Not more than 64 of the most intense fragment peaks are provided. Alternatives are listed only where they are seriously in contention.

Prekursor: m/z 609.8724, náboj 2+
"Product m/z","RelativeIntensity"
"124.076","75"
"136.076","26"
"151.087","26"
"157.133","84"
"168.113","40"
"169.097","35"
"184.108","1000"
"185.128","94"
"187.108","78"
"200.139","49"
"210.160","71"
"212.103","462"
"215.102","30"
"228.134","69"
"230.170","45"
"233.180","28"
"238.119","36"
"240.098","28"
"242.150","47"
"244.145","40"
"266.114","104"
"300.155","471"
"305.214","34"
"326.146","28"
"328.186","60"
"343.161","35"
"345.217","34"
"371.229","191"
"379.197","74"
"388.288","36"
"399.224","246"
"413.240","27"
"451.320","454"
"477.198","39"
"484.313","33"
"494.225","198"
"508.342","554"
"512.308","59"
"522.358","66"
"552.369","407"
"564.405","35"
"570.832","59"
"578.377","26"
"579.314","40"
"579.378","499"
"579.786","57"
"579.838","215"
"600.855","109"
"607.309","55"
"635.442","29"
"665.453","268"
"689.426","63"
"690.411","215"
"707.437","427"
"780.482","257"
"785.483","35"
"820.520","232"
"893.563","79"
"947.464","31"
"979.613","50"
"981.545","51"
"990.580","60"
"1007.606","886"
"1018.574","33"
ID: ALDVIQAGK(tmtpro)
Match confidence: confident, 99%
Modifications: a TMTpro tag on K9
Molecular formula: C48[13C]7H96N12[15N]2O16
Bonds covered: 7 of 8
Protein: DnaJ homolog subfamily C member 8 (Dnajc8, Q6NZB0)
Residues: 119-127
Taxon: Mus musculus
Peaks accounted for: y2 508.342; y3 579.378; b3 300.155; y1 451.320; y4 707.437; b4 399.224; y5 820.520; y4-NH3 690.411; a4 371.229; b2 185.128; a2 157.133; y4-H2O 689.426; internal-LDV 328.186; b5 512.308; intact tag 305.214; a5 484.313

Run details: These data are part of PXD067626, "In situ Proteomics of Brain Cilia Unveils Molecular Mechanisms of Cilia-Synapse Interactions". Sample origin: Mus musculus. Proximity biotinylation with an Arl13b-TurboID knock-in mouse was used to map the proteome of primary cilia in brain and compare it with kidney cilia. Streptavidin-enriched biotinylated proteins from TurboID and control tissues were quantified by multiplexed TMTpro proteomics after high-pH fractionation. The digest was prepared with trypsin. The method of fragmentation was HCD.